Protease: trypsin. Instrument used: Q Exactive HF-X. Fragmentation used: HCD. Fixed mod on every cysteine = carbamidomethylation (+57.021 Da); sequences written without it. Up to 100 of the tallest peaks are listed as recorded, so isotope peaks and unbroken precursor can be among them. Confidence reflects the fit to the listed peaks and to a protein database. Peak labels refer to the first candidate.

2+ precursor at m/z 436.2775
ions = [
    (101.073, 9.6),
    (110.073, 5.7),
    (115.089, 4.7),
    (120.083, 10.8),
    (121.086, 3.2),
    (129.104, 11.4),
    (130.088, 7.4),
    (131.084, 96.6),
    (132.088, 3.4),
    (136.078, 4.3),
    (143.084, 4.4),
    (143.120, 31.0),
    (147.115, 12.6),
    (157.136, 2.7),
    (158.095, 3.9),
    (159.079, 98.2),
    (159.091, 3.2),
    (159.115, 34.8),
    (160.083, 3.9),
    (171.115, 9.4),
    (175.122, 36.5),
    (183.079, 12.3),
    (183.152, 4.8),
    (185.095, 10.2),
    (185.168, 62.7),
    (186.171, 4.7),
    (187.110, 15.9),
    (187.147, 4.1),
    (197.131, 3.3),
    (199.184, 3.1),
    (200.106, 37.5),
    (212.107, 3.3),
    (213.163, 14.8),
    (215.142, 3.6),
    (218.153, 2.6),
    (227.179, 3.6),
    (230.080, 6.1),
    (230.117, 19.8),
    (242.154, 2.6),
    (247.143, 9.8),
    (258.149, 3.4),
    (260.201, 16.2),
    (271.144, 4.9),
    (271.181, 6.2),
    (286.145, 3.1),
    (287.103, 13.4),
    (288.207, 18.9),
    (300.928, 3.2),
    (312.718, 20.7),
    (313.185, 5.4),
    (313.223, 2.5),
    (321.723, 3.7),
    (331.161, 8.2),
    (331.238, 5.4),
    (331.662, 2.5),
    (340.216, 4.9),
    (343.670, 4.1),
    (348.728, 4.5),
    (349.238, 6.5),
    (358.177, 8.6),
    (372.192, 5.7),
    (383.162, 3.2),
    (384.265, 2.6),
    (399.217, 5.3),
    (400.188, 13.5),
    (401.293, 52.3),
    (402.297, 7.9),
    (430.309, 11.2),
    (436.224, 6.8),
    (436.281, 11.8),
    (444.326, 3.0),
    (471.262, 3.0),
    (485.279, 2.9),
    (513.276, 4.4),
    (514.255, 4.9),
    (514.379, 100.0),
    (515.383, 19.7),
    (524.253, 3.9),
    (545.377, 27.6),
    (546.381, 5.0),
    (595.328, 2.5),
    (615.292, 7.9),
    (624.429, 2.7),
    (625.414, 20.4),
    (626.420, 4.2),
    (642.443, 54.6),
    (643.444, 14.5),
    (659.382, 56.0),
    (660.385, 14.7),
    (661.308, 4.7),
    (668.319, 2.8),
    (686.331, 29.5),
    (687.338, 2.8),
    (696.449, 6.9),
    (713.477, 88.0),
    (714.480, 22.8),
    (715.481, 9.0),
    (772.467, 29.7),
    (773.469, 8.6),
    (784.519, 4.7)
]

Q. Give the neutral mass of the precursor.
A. Take the m/z, subtract 1.00728, multiply what remains by 2, and you get 870.540 Da.

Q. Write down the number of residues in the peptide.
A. The peptide is 8 residues long.

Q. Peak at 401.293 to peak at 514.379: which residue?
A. Observed difference: 113.086. Matching residue: leucine or isoleucine (L/I). Residue mass: 113.084.

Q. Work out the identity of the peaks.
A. y4 = 514.379 | b2 = 159.079 | a2 = 131.084 | y6 = 713.477 | y5 = 642.443 | y3 = 401.293 | int. AQ = 200.106 | y1 = 175.122 | y6 isotope = 714.480 | y5-NH3 = 625.414 | b3 = 230.117 | y4 isotope = 515.383 | y2 = 288.207 | y5 isotope = 643.444 | parent++ = 436.281 | imm(Q) = 101.073 | y6 2nd isotope = 715.481 | b4 = 358.177 | y3 isotope = 402.297 | y6-NH3 = 696.449 | y2-NH3 = 271.181 | int. AAQ = 271.144 | int. AA-CO = 115.089 | y7 = 784.519 | y6-NH3++ = 348.728 | int. AA = 143.084 | y5-NH3 isotope = 626.420 | b2 isotope = 160.083 | y1-NH3 = 158.095 | y5++ = 321.723 | int. II = 227.179 | a2 isotope = 132.088 | b3-H2O = 212.107 | int. II-CO = 199.184 | b5 = 471.262 | int. QI = 242.154 | y3-NH3 = 384.265

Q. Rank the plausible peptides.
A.
- SAAQIILR | 99%

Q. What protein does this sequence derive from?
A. Aldo/keto reductase (pgoN, A0A1D2LJN4, Brochothrix thermosphacta), residues 217 to 224.

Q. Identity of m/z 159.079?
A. Identity of m/z 159.079: b2 - the first 2 residues (SA), charge 1+.

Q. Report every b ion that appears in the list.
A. b2, b3, b4 and b5.

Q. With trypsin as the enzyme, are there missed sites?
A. None present.